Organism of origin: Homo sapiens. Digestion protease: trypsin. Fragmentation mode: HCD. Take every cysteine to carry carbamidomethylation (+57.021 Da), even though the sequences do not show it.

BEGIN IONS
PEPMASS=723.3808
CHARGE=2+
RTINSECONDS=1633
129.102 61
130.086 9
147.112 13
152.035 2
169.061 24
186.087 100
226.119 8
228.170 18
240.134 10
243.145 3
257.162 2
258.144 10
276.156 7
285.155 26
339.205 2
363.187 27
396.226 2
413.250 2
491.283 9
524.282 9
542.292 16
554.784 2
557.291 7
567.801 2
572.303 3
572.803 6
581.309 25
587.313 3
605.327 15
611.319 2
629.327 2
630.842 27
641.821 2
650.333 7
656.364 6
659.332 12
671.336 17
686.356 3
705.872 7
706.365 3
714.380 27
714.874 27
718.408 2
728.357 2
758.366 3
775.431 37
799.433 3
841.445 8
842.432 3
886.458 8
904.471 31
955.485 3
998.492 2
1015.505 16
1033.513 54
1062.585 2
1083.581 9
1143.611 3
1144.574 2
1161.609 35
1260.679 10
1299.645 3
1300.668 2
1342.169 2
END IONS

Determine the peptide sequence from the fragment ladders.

Precursor m/z 723.3808, charge 2+, neutral mass 1444.747 Da.

y ions read from the C-terminal end; the starting point is water plus a proton (19.018):
y1 147.112: +128.094 = K
y2 276.156: +129.044 = E
y3 363.187: +87.031 = S
y4 491.283: +128.096 = K
y5 605.327: +114.044 = N
y6 718.408: +113.081 = L/I
y7 775.431: +57.023 = G
y8 904.471: +129.040 = E
y9 1033.513: +129.042 = E
y10 1161.609: +128.096 = K
y11 1260.679: +99.070 = V
Difference between MH+ and the last y ion: 185.08 = possibly A + N, or G + Q (order not shown)

b ladder (N-terminus first), start = proton (1.007):
b2 186.087: +185.080 = possibly A + N, or G + Q (order not shown)
b3 285.155: +99.068 = V
b4 413.250: +128.095 = K
b5 542.292: +129.042 = E
b6 671.336: +129.044 = E
b7 728.357: +57.021 = G
b8 841.445: +113.088 = L/I
b9 955.485: +114.040 = N
b10 1083.581: +128.096 = K
b12 1299.645: +216.064 = possibly D + T, or E + S (order not shown)
Beyond the last b ion, up to the whole peptide (MH+, less water): 128.10 = K

That gives <185.080>VKEEGLNKSEK; these steps do not settle the rest. Any L could be I.

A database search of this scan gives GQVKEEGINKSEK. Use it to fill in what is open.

GQ weighs 185.080, for the gap of 185.080.
Its calculated mass is 1444.752 Da, and the precursor gives 1444.747.

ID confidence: 0.99
Peak assignments: 186.087 -> b2+; 129.102 -> y1-H2O+; 1033.513 -> y9+; 775.431 -> y7+; 1161.609 -> y10+; 904.471 -> y8+; 363.187 -> y3+; 714.874 -> precursor-NH3++; 630.842 -> y11++; 714.380 -> precursor-H2O++; 285.155 -> b3+; 581.309 -> y10++; 169.061 -> b2-NH3+; 228.170 -> VK internal; 671.336 -> b6+; 542.292 -> b5+; 1015.505 -> y9-H2O+; 605.327 -> y5+; 147.112 -> y1+; 258.144 -> y2-H2O+; 1260.679 -> y11+; 1083.581 -> b10+; 524.282 -> b5-H2O+; 491.283 -> y4+; 130.086 -> y1-NH3+; 841.445 -> b8+; 886.458 -> y8-H2O+; 650.333 -> b12++; 276.156 -> y2+; 955.485 -> b9+; 686.356 -> y12-NH3++; 1299.645 -> b12+; 572.303 -> y10-H2O++; 243.145 -> NK internal; 1143.611 -> y10-H2O+; 587.313 -> y5-H2O+; 413.250 -> b4+; 728.357 -> b7+; 718.408 -> y6+; 1144.574 -> y10-NH3+; 257.162 -> a3+; 396.226 -> b4-NH3+; 641.821 -> b12-NH3++